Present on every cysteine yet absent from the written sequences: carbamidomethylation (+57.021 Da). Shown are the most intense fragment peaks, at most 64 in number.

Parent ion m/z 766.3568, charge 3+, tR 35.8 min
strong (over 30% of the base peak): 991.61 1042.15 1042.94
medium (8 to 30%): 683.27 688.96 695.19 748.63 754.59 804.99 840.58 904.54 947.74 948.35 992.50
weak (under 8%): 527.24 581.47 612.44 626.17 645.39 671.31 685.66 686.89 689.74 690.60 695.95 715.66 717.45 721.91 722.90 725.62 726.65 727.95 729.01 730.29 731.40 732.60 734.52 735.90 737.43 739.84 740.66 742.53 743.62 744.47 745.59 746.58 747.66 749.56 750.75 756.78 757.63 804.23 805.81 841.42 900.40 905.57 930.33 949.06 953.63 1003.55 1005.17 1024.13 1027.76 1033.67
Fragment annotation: 612.44 y_5, 695.19 y_18(3+), 804.99 y_13(2+), 840.58 y_14(2+), 904.54 y_15(2+), 947.74 y_16(2+), 948.35 b_9, 991.61 y_17(2+), 1042.15 y_18(2+)
Suggested sequence: TLTSSQACVVCEEGYSLHQK, good, 90%
Theoretical neutral mass: 2296.0464 Da | Error: +1.0 ppm | Matched intensity: 38% | Observed mass: 2296.049 Da | Order not shown by the fragments: T1-L2, C8-V9, V10-Y15, S16-K20

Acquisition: The specimen is from Mus musculus. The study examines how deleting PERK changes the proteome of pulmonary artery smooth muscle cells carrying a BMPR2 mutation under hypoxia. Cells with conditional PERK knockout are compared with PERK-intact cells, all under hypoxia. Recorded for this sample: material: pulmonary artery smooth muscle cells; genotype: BMPR2 mutant, PERK conditional knockout; treatment: hypoxia. Protein digestion was performed with trypsin. The spectra were recorded on Orbitrap Fusion ETD. The fragment scans are low resolution (about ±0.5 m/z).